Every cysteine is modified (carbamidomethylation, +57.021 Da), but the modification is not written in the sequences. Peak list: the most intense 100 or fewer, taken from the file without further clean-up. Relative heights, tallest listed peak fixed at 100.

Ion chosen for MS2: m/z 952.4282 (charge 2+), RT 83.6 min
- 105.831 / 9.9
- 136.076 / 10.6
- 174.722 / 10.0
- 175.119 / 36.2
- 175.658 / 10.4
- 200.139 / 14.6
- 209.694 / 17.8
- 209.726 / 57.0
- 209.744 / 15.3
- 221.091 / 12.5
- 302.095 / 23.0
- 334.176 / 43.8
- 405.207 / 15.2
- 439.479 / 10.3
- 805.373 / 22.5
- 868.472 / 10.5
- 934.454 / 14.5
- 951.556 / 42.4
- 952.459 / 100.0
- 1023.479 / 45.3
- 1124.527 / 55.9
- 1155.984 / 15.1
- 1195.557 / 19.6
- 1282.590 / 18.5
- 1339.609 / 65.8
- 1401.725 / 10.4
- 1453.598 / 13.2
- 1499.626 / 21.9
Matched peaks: 175.119: y1; 805.373: y7; 1023.479: y9; 1124.527: y10; 1195.557: y11; 1282.590: y12; 1339.609: y13; 221.091: b2; 334.176: b3; 136.076: immonium Y
Top candidate: YGLACGSATAFSEDLADR 99%
Theoretical neutral mass: 1902.8418 Da | Precursor error: +0.0 ppm | Bond coverage: 9 of 17 | Neutral mass: 1902.842 Da

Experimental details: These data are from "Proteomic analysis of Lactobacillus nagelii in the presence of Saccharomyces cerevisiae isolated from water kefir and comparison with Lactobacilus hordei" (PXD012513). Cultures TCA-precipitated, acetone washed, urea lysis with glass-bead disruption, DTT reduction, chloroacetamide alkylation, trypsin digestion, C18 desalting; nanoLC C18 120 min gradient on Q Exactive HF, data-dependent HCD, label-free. Sample details: organism: Liquorilactobacillus hordei; strain: TMW 1.1822; material: whole culture cells; treatment: none (single culture); time: 10 hour; medium: water kefir medium. Protease: trypsin. Mass spectrometer Q Exactive HF, fragmentation HCD.